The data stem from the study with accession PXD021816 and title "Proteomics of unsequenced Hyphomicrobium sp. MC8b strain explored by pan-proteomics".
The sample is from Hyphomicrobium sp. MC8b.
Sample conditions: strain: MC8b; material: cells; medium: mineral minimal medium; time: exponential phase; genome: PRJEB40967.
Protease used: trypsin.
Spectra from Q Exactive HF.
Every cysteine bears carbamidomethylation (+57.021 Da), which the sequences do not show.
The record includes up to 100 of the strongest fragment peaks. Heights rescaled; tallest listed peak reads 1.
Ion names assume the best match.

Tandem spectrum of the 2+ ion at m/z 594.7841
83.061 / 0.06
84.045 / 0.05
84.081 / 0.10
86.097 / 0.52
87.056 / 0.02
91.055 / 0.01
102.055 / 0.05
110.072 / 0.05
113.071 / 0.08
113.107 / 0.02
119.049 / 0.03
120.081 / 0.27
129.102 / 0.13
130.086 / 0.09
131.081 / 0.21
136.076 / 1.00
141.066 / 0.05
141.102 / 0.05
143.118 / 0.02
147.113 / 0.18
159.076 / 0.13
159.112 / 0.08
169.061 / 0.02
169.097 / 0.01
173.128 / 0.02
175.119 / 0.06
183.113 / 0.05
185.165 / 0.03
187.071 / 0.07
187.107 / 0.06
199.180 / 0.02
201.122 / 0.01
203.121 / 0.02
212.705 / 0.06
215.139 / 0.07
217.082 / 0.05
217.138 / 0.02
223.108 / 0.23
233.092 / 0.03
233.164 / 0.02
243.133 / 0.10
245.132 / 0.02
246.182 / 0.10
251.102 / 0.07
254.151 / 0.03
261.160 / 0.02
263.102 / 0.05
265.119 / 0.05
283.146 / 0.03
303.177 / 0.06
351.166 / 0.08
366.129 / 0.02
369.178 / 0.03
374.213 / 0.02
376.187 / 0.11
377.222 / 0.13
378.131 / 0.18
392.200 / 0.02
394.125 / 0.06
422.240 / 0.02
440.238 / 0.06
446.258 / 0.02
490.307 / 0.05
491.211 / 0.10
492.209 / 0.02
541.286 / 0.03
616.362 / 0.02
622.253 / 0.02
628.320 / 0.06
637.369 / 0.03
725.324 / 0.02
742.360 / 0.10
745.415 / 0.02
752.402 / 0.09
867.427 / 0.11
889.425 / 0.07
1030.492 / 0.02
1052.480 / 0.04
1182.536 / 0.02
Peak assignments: y1 +K (147.113) | y2 +V (246.182) | y3 +M (377.222) | y4 +L (490.307) | y5 +F (637.369) | y6 +D (752.402) | y7 +D (867.427) | y8 +Y (1030.492) | b2 +AS (159.076) | y1-H2O (129.102) | y1-NH3 (130.086) | b2-H2O (141.066) | a2 (131.081) | internal LM-CO (217.138) | internal SY-CO (223.108) | internal SY-H2O (233.092) | internal FL-CO (233.164) | internal LM (245.132) | internal SY (251.102) | internal FL (261.160) | internal DF (263.102) | internal SYD (366.129) | internal DFL (376.187) | internal DDF (378.131) | internal FLM (392.200) | internal YDD (394.125) | internal DDFL (491.211) | immonium K-NH3 (84.081) | immonium L/I (86.097) | immonium F (120.081) | immonium Y (136.076)
Interpretation: ASYDDFLMVK 99%
Modified residues: none | Monoisotopic mass: 1187.5533 Da | Explained intensity: 68% | Bonds covered: 8 of 9 | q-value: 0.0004
Probable co-eluting peptide: EGLSVLEYFNSTHGAR (3+, m/z 593.96): y1 (175.119) | b2 (187.071) | y3 (303.177) | y4 (440.238) | y5 (541.286) | y6 (628.320) | y7 (742.360) | y8 (889.425)